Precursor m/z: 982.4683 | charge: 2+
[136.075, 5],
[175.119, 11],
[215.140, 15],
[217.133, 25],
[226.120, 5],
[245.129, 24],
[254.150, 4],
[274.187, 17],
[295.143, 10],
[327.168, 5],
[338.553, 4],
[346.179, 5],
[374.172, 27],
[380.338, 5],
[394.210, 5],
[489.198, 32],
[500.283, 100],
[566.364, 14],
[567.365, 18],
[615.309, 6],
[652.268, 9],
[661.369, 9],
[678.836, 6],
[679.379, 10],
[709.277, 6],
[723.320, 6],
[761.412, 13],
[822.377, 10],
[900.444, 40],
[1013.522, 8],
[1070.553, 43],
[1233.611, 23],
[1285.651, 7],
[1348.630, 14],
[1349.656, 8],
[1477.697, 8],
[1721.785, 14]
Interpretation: EIPFEDYGLGEVDPEVR, probability 99%
PTMs: none
Formula: C88H130N20O31
Share of listed intensity explained: 72%
Backbone bonds with an ion: 11 of 16
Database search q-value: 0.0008
Order taken from the database: E1-I2, P3-F4, G10-V12, P14-E15
Ion assignments: immonium Y (136.075), y1 (175.119), a2 (215.140), int(PF-CO) (217.133), int(PF) (245.129), y2 (274.187), int(PFE) (374.172), int(PFED) (489.198), y4 (500.283), y5 (615.309), y8 (900.444), y9 (1013.522), y10 (1070.553), y11 (1233.611), y12 (1348.630), y13 (1477.697), y15 (1721.785)

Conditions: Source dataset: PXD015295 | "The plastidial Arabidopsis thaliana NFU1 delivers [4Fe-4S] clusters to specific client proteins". In terms of species, the sample is from Arabidopsis thaliana. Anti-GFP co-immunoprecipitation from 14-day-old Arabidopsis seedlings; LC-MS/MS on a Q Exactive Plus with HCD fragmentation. Conditions of this sample: material: seedlings; time: 14 days; extract: anti-GFP co-immunoprecipitate. Protease used: trypsin. These are deconvoluted peaks, so an ion of higher charge, the precursor included, can appear at its 1+ m/z.